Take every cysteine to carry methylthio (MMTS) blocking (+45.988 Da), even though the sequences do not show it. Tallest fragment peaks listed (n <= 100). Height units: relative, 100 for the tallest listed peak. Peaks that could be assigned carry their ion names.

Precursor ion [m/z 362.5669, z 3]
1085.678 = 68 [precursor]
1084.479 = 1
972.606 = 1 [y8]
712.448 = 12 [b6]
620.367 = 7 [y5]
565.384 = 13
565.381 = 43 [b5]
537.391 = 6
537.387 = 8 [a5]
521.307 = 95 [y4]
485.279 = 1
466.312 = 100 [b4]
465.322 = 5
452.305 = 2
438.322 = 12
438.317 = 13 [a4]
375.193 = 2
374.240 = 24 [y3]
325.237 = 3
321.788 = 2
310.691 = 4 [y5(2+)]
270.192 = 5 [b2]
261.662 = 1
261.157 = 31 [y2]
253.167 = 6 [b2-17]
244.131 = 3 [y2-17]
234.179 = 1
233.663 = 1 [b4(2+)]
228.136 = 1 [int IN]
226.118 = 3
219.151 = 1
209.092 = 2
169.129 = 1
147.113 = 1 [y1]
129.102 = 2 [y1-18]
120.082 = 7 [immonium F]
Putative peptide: IRPVVFINK (firm, 99%)
Molecular formula: C52H88N14O11; Explained intensity: 88%; Bond coverage: 7 of 8; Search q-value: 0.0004; Precursor neutral mass: 1084.679 Da; Order taken from the database: P3-V4

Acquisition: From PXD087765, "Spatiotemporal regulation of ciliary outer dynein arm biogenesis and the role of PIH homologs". The sample is from Trypanosoma brucei. Sample conditions: genotype: PIH1D1 RNAi knockdown. Peptides were produced with trypsin as the protease. Note that the instrument was TripleTOF 5600.